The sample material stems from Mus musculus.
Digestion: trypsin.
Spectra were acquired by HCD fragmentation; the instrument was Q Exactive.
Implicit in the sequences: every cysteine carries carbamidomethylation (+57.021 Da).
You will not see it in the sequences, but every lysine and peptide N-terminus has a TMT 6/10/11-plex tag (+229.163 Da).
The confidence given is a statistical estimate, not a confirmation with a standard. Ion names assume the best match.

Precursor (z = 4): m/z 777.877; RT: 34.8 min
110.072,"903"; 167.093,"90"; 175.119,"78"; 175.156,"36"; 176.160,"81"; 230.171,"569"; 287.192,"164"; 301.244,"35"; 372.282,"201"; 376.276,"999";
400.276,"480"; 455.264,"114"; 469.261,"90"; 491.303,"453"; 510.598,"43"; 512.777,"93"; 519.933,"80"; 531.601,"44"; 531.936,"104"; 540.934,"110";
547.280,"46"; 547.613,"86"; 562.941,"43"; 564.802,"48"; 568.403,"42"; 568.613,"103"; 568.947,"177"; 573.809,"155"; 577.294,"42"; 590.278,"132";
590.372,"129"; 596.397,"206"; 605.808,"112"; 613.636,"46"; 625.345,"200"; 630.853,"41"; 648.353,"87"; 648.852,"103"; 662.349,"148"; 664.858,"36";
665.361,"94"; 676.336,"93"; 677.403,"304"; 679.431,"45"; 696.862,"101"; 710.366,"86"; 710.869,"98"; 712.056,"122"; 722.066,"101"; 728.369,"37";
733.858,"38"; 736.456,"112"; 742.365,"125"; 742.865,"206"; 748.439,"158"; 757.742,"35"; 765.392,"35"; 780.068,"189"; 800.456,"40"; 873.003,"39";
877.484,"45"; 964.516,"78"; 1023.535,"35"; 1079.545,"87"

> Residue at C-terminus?
Lysine [K].

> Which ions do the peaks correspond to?
| m/z | ion |
|---|---|
| 376.276 | y1 |
| 491.303 | y2 |
| 590.372 | y3 |
| 677.403 | y4 |
| 748.439 | y5 |
| 877.484 | y6 |
| 964.516 | y7 |
| 1079.545 | y8 |
| 287.192 | b1 |
| 400.276 | b2 |
| 596.397 | b4 |
| 800.456 | b6 |
| 469.261 | b7++ |
| 512.777 | b8++ |
| 577.294 | b9++ |
| 605.808 | b10++ |
| 662.349 | b11++ |
| 742.365 | b12++ |
| 540.934 | b13+++ |
| 679.431 | b5-CH4SO |
| 736.456 | b6-CH4SO |
| 372.282 | a2 |
| 568.403 | a4 |
| 110.072 | imm H |
| 230.171 | tag ion |
| 742.865 | b12++ iso1 |

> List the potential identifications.
1) GIPVM(+15.99)GHSEGICHM(+15.99)YVDSEASVDK 99%

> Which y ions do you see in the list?
y1, y2, y3, y4, y5, y6, y7 and y8.